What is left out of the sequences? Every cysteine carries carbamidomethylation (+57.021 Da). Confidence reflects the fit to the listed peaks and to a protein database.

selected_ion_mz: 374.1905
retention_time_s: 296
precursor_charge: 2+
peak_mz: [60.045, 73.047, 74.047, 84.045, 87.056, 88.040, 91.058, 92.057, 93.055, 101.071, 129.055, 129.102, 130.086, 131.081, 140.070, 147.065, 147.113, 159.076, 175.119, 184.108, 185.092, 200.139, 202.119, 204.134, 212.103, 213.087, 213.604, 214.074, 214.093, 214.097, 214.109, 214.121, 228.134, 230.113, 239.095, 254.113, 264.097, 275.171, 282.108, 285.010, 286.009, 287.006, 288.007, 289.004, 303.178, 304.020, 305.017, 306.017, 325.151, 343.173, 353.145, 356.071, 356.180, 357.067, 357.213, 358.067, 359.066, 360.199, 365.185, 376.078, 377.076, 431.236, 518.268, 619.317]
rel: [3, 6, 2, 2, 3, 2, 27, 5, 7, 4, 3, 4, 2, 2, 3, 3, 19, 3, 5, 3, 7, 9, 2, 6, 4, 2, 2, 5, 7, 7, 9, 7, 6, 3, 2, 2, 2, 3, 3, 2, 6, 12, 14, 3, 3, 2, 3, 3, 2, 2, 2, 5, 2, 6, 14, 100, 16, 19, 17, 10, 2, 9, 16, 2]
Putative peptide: QTSAGQR (confidence 99%)
Mods: none; Chemical formula: C28H50N12O12; Protein: Small ribosomal subunit protein uS5 (CNAG_06605, J9VW40); Protein positions: 88-94; Residues the ladder does not order: none
Identified fragments: 175.119 y1; 303.178 y2; 360.199 y3; 431.236 y4; 518.268 y5; 619.317 y6; 230.113 b2; 343.173 y3-17; 212.103 b2-18; 213.087 b2-17; 101.071 a1; 202.119 a2; 365.185 p-18(2+); 60.045 imm S; 84.045 imm Q-17

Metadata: The biological material was derived from Cryptococcus neoformans VNI. The study asks how combined iron and copper exposure changes the cytoplasmic proteome of two clinical isolates of Cryptococcus neoformans var. grubii VNI with high and low pathogenicity. Each isolate was grown in minimal medium with or without 50 µM iron plus 500 µM copper, in four biological replicates, and the conditions were compared by label-free quantitative proteomics. Recorded for this sample: strain: clinical isolate 2807 (VNI); material: cytoplasmic protein extract of yeast cells; medium: minimal medium. The digest was prepared with trypsin. The mass spectrometer was Q Exactive HF.